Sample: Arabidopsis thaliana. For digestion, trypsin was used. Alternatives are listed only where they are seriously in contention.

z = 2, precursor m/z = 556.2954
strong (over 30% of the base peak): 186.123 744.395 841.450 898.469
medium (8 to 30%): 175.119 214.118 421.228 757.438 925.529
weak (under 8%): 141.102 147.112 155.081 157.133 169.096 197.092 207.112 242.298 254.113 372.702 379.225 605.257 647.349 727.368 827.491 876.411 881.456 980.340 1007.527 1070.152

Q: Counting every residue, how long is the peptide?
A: 11 residues long.

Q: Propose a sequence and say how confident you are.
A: NVGPPSNTGIR
Assignment confidence: very strong

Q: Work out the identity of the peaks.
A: 898.469 = y9 | 744.395 = y7 | 841.450 = y8 | 186.123 = a2 | 421.228 = y8^2 | 214.118 = b2 | 175.119 = y1 | 647.349 = y6 | 372.702 = y7^2 | 155.081 = GP internal | 197.092 = b2-NH3 | 727.368 = y7-NH3 | 254.113 = b3-NH3

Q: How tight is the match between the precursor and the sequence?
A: The error is -1.7 ppm, given a calculated m/z of 556.2964.

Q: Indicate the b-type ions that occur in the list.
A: b2.